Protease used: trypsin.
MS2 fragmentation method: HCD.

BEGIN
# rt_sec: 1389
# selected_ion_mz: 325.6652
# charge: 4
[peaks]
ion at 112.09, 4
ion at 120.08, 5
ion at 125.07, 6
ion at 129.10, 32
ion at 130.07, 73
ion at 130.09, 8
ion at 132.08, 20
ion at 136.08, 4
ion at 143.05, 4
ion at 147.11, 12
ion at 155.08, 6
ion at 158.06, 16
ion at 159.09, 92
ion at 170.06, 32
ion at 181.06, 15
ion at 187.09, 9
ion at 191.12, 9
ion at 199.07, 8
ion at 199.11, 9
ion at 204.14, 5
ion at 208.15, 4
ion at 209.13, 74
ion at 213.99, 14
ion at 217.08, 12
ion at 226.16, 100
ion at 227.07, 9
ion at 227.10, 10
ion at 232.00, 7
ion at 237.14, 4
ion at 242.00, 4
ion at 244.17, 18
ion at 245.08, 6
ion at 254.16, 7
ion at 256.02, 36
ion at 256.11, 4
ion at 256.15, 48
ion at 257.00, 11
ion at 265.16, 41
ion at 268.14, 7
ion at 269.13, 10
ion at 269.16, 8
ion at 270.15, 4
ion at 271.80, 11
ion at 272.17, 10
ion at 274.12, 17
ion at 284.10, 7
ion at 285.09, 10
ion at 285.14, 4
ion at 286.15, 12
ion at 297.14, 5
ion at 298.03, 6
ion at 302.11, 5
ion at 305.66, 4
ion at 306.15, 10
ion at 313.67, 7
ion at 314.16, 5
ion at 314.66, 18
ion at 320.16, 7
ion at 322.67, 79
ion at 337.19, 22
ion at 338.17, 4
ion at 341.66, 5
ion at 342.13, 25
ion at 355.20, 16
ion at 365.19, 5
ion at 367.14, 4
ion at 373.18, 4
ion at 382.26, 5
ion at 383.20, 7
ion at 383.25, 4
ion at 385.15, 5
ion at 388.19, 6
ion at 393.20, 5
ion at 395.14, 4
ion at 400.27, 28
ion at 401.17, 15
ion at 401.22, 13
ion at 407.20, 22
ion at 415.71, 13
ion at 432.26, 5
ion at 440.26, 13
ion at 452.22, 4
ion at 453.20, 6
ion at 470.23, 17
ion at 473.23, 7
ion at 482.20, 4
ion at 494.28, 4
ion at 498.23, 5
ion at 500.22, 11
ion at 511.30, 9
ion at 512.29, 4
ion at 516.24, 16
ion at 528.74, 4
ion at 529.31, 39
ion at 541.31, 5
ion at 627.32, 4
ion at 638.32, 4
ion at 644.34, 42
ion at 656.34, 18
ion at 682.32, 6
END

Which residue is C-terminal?
K, lysine.

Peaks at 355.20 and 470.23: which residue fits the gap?
A gap of 115.03 fits aspartate (D), residue mass 115.03.

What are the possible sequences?
KPEDWDERPK
P(correct): 0.99

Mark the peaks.
| m/z | ion |
|---|---|
| 147.11 | y1 |
| 244.17 | y2 |
| 400.27 | y3 |
| 529.31 | y4 |
| 265.16 | y4^2 |
| 644.34 | y5 |
| 322.67 | y5^2 |
| 415.71 | y6^2 |
| 473.23 | y7^2 |
| 226.16 | b2 |
| 355.20 | b3 |
| 470.23 | b4 |
| 528.74 | b8^2 |
| 129.10 | y1-H2O |
| 130.09 | y1-NH3 |
| 382.26 | y3-H2O |
| 383.25 | y3-NH3 |
| 511.30 | y4-H2O |
| 256.15 | y4-H2O^2 |
| 627.32 | y5-NH3 |
| 313.67 | y5-H2O^2 |
| 314.16 | y5-NH3^2 |
| 407.20 | y6-NH3^2 |
| 208.15 | b2-H2O |
| 209.13 | b2-NH3 |
| 337.19 | b3-H2O |
| 338.17 | b3-NH3 |
| 452.22 | b4-H2O |
| 453.20 | b4-NH3 |
| 227.10 | b4-NH3^2 |
| 217.08 | ED-CO internal |
| 227.07 | ED-H2O internal |
| 245.08 | ED internal |
| 254.16 | RP internal |
| 268.14 | ER-H2O internal |
| 274.12 | DW-CO internal |
| 286.15 | ER internal |
| 302.11 | DW internal |
| 342.13 | PED internal |
| 365.19 | ERP-H2O internal |
| 383.20 | ERP internal |
| 498.23 | DERP internal |
| 112.09 | immonium R-NH3 |
| 159.09 | immonium W |

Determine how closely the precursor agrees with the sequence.
Calc. m/z 325.6637, error +4.7 ppm.

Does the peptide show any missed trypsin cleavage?
Missed sites: 0.

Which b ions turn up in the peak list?
b2, b3, b4 and b8.